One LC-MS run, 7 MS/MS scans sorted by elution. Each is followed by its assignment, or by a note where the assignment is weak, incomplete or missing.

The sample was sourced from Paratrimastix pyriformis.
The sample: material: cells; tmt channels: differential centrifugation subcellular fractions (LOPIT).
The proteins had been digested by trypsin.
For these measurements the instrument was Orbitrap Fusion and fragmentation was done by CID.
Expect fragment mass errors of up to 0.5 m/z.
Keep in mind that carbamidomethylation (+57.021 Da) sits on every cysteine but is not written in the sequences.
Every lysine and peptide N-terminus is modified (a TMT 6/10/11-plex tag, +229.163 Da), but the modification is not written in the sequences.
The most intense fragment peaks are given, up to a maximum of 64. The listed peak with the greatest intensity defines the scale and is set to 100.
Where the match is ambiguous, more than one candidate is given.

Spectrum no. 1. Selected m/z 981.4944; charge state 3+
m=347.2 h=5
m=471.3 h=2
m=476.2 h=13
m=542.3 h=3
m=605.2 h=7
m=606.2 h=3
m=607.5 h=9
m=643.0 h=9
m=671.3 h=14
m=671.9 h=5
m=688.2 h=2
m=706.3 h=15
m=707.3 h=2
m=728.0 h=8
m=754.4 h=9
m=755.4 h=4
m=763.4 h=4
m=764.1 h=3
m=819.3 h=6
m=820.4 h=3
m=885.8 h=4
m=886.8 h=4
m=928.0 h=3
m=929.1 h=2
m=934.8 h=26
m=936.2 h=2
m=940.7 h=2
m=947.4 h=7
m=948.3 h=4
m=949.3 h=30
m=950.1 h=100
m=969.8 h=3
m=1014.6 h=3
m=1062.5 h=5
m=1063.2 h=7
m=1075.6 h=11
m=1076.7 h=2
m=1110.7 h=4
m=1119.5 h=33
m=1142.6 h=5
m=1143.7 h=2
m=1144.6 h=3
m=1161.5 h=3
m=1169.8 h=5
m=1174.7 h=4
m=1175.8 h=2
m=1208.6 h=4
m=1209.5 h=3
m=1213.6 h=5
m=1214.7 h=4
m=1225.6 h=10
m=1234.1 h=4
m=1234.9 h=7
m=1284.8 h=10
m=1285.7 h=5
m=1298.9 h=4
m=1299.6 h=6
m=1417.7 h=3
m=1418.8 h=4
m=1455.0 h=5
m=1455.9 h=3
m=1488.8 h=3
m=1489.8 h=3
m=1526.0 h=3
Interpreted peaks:
m/z 1119.5: b19^2+
m/z 934.8: b16^2+
m/z 706.3: y6
m/z 671.3: b4
m/z 476.2: y4
m/z 1075.6: y9
m/z 1284.8: b10 or y24-NH3^2+
m/z 607.5: b9^2+
m/z 754.4: b13-H2O^2+
m/z 643.0: b10^2+ or y11-H2O^2+
m/z 728.0: b12^2+
m/z 947.4: y8
m/z 605.2: y5
m/z 819.3: y7
m/z 1213.6: b9
m/z 1142.6: b8
m/z 1169.8: b20^2+
m/z 347.2: y3
m/z 1062.5: b18^2+
m/z 948.3: y8 isotope
m/z 1174.7: y10
m/z 1214.7: b9 isotope
m/z 1298.9: b22^2+
m/z 763.4: b13^2+
m/z 1234.1: b21^2+
m/z 542.3: b3
m/z 1417.7: y12
m/z 1014.6: b7
m/z 1526.0: b13
m/z 820.4: y7 isotope
m/z 606.2: y5 isotope
m/z 1489.8: y13 isotope
m/z 1488.8: y13
m/z 707.3: y6 isotope
m/z 1076.7: y9 isotope
m/z 471.3: b2
m/z 1143.7: b8 isotope
m/z 1175.8: y10 isotope
m/z 688.2: y6-H2O
First choice: QLAESQQQAAGLADQVQQLTEEGDR [0.99]
Calculated mass: 2941.4580 Da | Explained intensity: 54% | Taxon: Paratrimastix pyriformis | Precursor neutral mass: 2941.461 Da

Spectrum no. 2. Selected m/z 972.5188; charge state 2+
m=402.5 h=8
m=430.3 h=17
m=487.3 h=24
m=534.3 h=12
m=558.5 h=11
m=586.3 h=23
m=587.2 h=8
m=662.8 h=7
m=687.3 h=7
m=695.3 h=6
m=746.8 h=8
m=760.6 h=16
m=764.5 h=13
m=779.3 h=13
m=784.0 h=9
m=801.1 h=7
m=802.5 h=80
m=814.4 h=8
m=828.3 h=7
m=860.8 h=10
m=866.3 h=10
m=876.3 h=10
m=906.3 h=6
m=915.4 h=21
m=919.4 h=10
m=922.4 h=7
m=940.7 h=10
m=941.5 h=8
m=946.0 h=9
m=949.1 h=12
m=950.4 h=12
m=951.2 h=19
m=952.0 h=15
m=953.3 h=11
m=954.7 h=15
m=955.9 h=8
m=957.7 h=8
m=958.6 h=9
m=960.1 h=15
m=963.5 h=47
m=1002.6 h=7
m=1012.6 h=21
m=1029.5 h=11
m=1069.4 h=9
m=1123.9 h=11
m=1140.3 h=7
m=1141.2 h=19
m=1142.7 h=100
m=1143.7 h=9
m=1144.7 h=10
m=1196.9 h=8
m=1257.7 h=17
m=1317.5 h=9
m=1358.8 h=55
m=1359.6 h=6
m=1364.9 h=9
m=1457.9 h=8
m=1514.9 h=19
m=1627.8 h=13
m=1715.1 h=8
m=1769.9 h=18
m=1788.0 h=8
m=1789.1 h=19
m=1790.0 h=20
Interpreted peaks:
m/z 1142.7: y9
m/z 802.5: b6
m/z 1358.8: y11
m/z 963.5: prec-H2O^2+
m/z 487.3: b3
m/z 586.3: b4
m/z 915.4: b7
m/z 1514.9: y13
m/z 1769.9: b14
m/z 430.3: b2
m/z 1257.7: y10
m/z 1627.8: y14
m/z 1029.5: y8
m/z 558.5: a4
m/z 1143.7: y9 isotope
m/z 1364.9: b11
m/z 402.5: a2
m/z 814.4: y14^2+
m/z 587.2: b4 isotope
m/z 1457.9: y12
m/z 687.3: b5
m/z 1002.6: b8
m/z 1359.6: y11 isotope
First choice: SLGVTDLSTFNYLER [0.99]
Calculated mass: 1943.0203 Da | Explained intensity: 54% | Taxon: Paratrimastix pyriformis | Precursor neutral mass: 1943.023 Da

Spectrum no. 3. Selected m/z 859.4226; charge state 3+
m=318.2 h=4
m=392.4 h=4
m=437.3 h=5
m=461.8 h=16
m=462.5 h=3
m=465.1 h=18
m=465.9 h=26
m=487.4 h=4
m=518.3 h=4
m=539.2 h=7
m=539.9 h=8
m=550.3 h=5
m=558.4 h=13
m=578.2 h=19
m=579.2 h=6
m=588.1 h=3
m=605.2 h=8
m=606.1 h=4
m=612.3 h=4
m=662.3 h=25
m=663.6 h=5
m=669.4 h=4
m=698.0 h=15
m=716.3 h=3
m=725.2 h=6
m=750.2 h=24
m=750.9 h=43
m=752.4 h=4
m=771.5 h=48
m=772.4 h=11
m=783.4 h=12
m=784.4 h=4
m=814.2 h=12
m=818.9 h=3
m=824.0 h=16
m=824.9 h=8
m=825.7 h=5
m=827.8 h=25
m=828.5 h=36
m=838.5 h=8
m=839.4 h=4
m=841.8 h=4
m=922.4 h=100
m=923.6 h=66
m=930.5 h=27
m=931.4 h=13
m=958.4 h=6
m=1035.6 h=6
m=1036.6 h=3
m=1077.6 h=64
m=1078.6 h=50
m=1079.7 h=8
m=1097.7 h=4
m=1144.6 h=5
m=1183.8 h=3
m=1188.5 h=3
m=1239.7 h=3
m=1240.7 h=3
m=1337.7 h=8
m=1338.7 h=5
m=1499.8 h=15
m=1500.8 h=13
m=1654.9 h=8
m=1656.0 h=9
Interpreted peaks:
m/z 922.4: y8
m/z 923.6: y8 isotope
m/z 1077.6: b7
m/z 1078.6: b7 isotope
m/z 771.5: b11^2+
m/z 930.5: b6
m/z 465.9: b6^2+
m/z 662.3: y6
m/z 827.8: b12^2+
m/z 750.2: y13^2+
m/z 461.8: y8^2+
m/z 824.0: y14^2+
m/z 1499.8: y13
m/z 698.0: b10^2+
m/z 558.4: b3
m/z 931.4: b6 isotope
m/z 1500.8: y13 isotope
m/z 783.4: b5
m/z 1656.0: b12 isotope
m/z 1654.9: b12
m/z 1337.7: b9
m/z 605.2: y5
m/z 1035.6: y9
m/z 1338.7: b9 isotope
m/z 437.3: y3
m/z 784.4: b5 isotope
m/z 518.3: y9^2+
m/z 606.1: y5 isotope
m/z 818.9: b12-H2O^2+
m/z 1239.7: y11
First choice: EQAPQFFPYGM[Oxidation]IPYGPAFDR [0.99]
Calculated mass: 2575.2409 Da | Explained intensity: 70% | Taxon: Paratrimastix pyriformis | Precursor neutral mass: 2575.246 Da

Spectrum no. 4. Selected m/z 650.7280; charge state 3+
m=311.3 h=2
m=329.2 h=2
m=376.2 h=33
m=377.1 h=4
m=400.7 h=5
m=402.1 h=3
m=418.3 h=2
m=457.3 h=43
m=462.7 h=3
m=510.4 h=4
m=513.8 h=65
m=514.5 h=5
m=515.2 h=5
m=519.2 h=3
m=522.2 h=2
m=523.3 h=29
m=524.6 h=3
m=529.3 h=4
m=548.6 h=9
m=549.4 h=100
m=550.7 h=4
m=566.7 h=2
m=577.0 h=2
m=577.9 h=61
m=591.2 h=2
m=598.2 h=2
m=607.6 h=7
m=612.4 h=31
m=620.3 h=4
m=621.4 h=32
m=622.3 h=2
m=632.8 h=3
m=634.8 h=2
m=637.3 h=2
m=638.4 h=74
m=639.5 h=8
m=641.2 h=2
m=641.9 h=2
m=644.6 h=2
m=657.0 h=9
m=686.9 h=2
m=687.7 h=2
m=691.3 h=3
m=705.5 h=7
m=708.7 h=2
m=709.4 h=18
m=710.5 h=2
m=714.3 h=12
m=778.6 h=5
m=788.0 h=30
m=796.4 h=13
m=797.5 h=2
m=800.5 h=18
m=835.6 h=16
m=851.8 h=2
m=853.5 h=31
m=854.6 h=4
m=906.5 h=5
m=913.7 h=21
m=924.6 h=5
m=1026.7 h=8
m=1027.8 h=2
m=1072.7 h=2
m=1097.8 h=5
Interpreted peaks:
m/z 549.4: b9^2+
m/z 638.4: y3
m/z 513.8: b8^2+
m/z 577.9: b10^2+
m/z 457.3: b7^2+
m/z 376.2: y1
m/z 621.4: b11^2+
m/z 853.5: y6
m/z 612.4: b4-H2O or b11-H2O^2+
m/z 788.0: b14^2+
m/z 523.3: y2
m/z 913.7: b7
m/z 800.5: b6
m/z 709.4: y4
m/z 796.4: y5
m/z 714.3: b13^2+
m/z 657.0: b12^2+
m/z 1026.7: b8
m/z 639.5: y3 isotope
m/z 705.5: b13-H2O^2+
m/z 924.6: y7
m/z 1097.8: b9
m/z 906.5: y7-H2O
m/z 377.1: y1 isotope
m/z 529.3: b3
m/z 854.6: y6 isotope
m/z 620.3: y3-H2O
m/z 519.2: y8^2+
m/z 691.3: y4-H2O
m/z 462.7: y7^2+
m/z 329.2: b1
m/z 710.5: y4 isotope
m/z 797.5: y5 isotope
m/z 1027.8: b8 isotope
First choice: VTVTGLILAGSADFK [0.99]
Calculated mass: 1949.1603 Da | Explained intensity: 87% | Taxon: Paratrimastix pyriformis | Precursor neutral mass: 1949.162 Da

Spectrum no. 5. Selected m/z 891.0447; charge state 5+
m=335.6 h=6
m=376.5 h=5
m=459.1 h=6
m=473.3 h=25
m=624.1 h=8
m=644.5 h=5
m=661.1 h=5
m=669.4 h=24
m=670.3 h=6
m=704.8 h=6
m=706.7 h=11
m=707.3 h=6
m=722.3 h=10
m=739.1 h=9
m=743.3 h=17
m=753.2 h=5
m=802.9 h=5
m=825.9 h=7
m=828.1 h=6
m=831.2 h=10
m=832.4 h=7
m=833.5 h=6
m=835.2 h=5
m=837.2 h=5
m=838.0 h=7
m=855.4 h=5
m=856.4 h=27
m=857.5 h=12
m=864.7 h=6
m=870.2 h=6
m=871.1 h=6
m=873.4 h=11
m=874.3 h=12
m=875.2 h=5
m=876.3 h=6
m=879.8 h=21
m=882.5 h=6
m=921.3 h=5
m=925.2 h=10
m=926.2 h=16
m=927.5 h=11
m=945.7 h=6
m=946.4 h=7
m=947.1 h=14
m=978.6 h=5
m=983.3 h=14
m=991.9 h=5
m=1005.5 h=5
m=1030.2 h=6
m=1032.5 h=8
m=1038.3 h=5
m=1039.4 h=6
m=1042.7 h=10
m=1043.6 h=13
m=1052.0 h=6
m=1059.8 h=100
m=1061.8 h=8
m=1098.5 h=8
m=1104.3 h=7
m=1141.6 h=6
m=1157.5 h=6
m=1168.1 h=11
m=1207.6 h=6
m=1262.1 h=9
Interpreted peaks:
m/z 1059.8: b17^2+
m/z 473.3: y2
m/z 669.4: y4
m/z 1168.1: y19^2+
m/z 832.4: y5
m/z 670.3: y4 isotope
m/z 1141.6: y8
First choice: DAAGGWETFEM[Oxidation]ANHQQVPGMEM[Oxidation]VGIFSQPIVYPVPK [0.25]; or DAAGGWETFEM[Oxidation]ANHQQVPGM[Oxidation]EMVGIFSQPIVYPVPK [0.25]; or DAAGGWETFEMANHQQVPGM[Oxidation]EM[Oxidation]VGIFSQPIVYPVPK [0.05]
Same sequence; the site is what is uncertain.
Precursor neutral mass: 4450.187 Da

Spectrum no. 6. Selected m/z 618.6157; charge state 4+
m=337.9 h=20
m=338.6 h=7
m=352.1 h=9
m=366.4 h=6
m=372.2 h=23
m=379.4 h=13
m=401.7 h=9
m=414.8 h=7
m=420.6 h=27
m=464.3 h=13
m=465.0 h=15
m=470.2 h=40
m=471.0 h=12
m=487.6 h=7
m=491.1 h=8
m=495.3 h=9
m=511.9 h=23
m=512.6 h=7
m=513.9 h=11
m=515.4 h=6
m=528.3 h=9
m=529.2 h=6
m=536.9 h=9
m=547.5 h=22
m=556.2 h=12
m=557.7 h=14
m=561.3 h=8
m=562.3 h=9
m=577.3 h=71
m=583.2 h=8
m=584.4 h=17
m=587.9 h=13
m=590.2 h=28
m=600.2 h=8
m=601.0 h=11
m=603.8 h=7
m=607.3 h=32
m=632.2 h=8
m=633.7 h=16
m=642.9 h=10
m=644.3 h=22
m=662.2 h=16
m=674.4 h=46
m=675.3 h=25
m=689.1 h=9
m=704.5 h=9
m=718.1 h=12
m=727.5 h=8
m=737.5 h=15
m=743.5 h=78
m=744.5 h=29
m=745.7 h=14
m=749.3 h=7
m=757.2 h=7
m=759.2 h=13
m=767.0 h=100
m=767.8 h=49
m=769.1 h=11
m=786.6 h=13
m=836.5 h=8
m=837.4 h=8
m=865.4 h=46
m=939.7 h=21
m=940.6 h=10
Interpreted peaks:
m/z 767.0: y15^2+
m/z 743.5: b5
m/z 577.3: y5
m/z 865.4: y17^2+
m/z 674.4: y6
m/z 744.5: b5 isotope
m/z 675.3: y6 isotope
m/z 644.3: b4
m/z 939.7: b7
m/z 337.9: y6^2+
m/z 940.6: b7 isotope
First choice: GFPLVPVPGPIPVAVQPSFPAR [0.90]
Calculated mass: 2470.4303 Da | Explained intensity: 40% | Taxon: Paratrimastix pyriformis | Precursor neutral mass: 2470.434 Da

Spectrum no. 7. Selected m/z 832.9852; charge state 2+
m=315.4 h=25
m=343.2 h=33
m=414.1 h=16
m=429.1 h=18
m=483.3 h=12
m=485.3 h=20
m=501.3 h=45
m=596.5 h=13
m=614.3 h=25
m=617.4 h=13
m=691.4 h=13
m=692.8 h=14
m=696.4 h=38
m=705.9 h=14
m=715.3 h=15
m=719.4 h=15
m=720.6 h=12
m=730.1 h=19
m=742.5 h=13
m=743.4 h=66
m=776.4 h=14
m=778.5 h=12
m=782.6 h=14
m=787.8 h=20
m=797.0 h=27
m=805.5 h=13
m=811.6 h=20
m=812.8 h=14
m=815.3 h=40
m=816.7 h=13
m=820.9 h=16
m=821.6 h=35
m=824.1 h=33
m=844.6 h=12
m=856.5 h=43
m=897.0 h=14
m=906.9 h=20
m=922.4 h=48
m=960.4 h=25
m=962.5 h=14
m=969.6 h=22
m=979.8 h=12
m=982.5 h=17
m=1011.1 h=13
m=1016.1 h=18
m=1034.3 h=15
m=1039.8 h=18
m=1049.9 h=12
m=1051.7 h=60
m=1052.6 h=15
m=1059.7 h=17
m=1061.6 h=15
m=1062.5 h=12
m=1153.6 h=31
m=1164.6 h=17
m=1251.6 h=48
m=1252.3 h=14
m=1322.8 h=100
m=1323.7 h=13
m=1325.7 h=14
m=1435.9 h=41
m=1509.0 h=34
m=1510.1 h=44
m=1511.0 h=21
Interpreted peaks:
m/z 1322.8: y11
m/z 743.4: b5
m/z 1051.7: y8
m/z 1251.6: y10
m/z 922.4: y7
m/z 501.3: b3
m/z 856.5: b6
m/z 696.4: y5
m/z 824.1: prec-H2O^2+
m/z 343.2: b1
m/z 614.3: b4
m/z 315.4: a1
m/z 969.6: b7
m/z 1164.6: y9
m/z 715.3: a5
m/z 1052.6: y8 isotope
m/z 1325.7: b10-H2O
m/z 1323.7: y11 isotope
m/z 483.3: b3-H2O
First choice: LASIELLCTLFR [0.99]
Calculated mass: 1663.9534 Da | Explained intensity: 44% | Taxon: Paratrimastix pyriformis | Precursor neutral mass: 1663.956 Da